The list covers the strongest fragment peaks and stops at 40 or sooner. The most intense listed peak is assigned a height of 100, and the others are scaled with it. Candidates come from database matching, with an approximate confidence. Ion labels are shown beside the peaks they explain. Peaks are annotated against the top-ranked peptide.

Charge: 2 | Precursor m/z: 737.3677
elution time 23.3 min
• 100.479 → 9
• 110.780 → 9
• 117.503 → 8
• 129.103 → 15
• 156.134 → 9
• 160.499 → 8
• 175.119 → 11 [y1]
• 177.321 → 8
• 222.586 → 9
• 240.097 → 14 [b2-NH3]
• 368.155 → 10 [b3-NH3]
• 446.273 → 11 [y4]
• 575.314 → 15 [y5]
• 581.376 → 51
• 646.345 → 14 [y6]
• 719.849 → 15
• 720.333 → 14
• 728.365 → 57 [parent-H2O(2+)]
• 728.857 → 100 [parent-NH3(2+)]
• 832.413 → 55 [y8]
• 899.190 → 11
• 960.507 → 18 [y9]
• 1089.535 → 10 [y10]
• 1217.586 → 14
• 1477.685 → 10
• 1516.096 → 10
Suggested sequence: QQQEKGEAEALSR, confident, 99%
Error: -0.7 ppm | Explained intensity: 61% | Backbone bonds with an ion: 7 of 12 | From protein: Partner of Y14 and mago (PYM1, Q9BRP8) | Protein positions: 99-111 | Organism: Homo sapiens | Neutral mass: 1472.721 Da | Order not shown by the fragments: G6-E7, A10-S12

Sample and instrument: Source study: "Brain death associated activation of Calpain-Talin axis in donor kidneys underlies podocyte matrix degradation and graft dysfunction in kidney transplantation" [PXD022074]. Taxonomy: Homo sapiens. The study asks whether proteolytic degradation of podocyte cytoskeletal proteins in kidneys donated after brain death relates to post-transplant graft dysfunction. Pooled donor kidney biopsies from suboptimal and good outcome groups were separated by SDS-PAGE, and gel lanes were cut into slices for protein topography and migration analysis (PROTOMAP). Each pool was run in two aliquot lanes. The sample was digested using trypsin. Instrument of acquisition: Q Exactive HF.